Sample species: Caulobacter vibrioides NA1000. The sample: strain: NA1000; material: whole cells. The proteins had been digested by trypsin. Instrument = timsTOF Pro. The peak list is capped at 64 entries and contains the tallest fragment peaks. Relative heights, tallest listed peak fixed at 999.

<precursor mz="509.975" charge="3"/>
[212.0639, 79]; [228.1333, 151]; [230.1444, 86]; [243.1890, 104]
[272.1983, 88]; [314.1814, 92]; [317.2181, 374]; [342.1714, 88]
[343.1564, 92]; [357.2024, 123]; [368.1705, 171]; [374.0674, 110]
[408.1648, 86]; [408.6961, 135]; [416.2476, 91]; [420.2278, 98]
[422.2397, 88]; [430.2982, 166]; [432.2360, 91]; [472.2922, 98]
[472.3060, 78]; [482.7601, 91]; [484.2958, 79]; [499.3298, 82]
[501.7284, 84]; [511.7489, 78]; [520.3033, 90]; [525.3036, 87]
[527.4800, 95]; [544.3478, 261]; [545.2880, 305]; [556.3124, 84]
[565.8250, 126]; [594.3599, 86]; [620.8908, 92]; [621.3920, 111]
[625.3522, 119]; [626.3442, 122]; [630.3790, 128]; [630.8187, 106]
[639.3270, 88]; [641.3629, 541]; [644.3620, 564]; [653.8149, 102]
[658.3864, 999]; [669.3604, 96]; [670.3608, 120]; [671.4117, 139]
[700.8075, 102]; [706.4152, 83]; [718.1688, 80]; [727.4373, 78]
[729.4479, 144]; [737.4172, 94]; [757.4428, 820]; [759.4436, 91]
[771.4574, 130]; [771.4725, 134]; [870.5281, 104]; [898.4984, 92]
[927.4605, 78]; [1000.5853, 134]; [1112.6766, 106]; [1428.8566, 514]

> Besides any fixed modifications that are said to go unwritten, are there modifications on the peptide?
No, there is none to report.

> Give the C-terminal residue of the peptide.
It is lysine (K).

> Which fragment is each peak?
317.2181 y3, 430.2982 y4, 544.3478 y5, 658.3864 y6, 771.4725 y7, 1112.6766 y10, 620.8908 y11²⁺, 671.4117 y12²⁺, 1428.8566 y13, 416.2476 b4, 644.3620 b6, 757.4428 b7, 870.5281 b8, 641.3629 y6-NH3, 706.4152 y13-NH3²⁺, 626.3442 b6-H2O, 729.4479 a7, 228.1333 int LN, 621.3920 y11²⁺ isotope

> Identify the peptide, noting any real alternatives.
VSTKLDLLNNLVAK (99%)

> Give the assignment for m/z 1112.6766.
m/z 1112.6766 is assigned as y10, that is, the last 10 residues (LDLLNNLVAK), charge 1+.